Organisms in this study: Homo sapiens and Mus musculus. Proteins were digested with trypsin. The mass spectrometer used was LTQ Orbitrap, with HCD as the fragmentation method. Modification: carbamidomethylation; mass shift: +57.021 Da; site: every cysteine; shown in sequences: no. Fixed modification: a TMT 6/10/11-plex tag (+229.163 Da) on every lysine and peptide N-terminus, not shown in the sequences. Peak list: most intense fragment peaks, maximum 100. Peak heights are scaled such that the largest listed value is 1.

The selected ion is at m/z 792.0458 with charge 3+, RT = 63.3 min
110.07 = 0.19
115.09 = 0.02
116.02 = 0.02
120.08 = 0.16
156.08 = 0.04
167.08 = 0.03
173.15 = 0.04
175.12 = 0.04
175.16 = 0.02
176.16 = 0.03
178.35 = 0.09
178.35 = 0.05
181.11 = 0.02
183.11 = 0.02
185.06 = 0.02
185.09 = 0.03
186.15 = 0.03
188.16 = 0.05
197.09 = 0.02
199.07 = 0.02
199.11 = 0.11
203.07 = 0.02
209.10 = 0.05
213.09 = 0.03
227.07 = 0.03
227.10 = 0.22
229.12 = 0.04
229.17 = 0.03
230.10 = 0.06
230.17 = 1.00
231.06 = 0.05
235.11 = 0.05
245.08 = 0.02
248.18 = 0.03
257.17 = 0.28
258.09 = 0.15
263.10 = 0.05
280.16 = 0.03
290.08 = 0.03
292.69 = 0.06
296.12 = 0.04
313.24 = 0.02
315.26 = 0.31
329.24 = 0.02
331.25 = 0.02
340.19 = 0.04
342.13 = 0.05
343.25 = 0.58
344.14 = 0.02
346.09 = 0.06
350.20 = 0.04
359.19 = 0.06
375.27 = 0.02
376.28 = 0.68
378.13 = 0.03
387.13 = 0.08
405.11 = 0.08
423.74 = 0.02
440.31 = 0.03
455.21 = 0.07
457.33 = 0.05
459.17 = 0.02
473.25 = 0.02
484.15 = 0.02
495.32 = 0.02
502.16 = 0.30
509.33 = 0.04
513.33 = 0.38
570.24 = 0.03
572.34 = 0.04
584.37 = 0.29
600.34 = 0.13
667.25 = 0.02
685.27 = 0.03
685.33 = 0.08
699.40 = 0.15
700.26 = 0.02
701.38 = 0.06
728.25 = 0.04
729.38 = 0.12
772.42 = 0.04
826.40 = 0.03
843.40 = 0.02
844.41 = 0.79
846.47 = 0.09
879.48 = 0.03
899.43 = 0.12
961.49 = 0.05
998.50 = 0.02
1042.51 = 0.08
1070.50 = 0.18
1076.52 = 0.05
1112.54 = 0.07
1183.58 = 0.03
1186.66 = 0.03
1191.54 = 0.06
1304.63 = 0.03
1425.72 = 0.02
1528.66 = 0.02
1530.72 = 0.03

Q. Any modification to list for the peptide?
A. Nope.

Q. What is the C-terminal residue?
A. Lysine (K)

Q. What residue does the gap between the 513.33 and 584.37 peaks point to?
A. It works out to 71.04, which fits alanine (A) (residue mass 71.04).

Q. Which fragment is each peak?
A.
- 376.28: y1
- 513.33: y2
- 257.17: y2++
- 584.37: y3
- 292.69: y3++
- 699.40: y4
- 350.20: y4++
- 846.47: y5
- 423.74: y5++
- 961.49: y6
- 1076.52: y7
- 1191.54: y8
- 1304.63: y9
- 1530.72: y11
- 343.25: b1
- 440.31: b2
- 600.34: b3
- 729.38: b4
- 844.41: b5
- 1070.50: b7
- 1183.58: b8
- 1528.66: b11
- 495.32: y2-H2O
- 826.40: b5-H2O
- 315.26: a1
- 572.34: a3
- 701.38: a4
- 1042.51: a7
- 181.11: int(AH-CO)
- 185.09: int(DP-CO)
- 199.11: int(PE-CO)
- 203.07: int(DD-CO)
- 209.10: int(AH)
- 213.09: int(DP)
- 227.07: int(ED-H2O)
- 227.10: int(PE)
- 229.12: int(LD)
- 230.10: int(PC-CO)
- 231.06: int(DD)
- 235.11: int(DF-CO)
- 245.08: int(ED)
- 258.09: int(PC)
- 263.10: int(DF)
- 290.08: int(CE)
- 340.19: int(PEL)
- 342.13: int(EDP)
- 344.14: int(LDD)
- 346.09: int(DDD)
- 378.13: int(DDF)
- 387.13: int(PCE)
- 405.11: int(CED)
- 455.21: int(DPEL)
- 459.17: int(LDDD)
- 502.16: int(PCED)
- 570.24: int(PELDD)
- 685.27: int(PELDDD)
- 728.25: int(PCEDPE)
- 110.07: imm H
- 120.08: imm F
- 230.17: cleaved tag

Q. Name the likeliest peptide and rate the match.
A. LPCEDPELDDDFDAHK
ID confidence: 99%
Other contenders: none in contention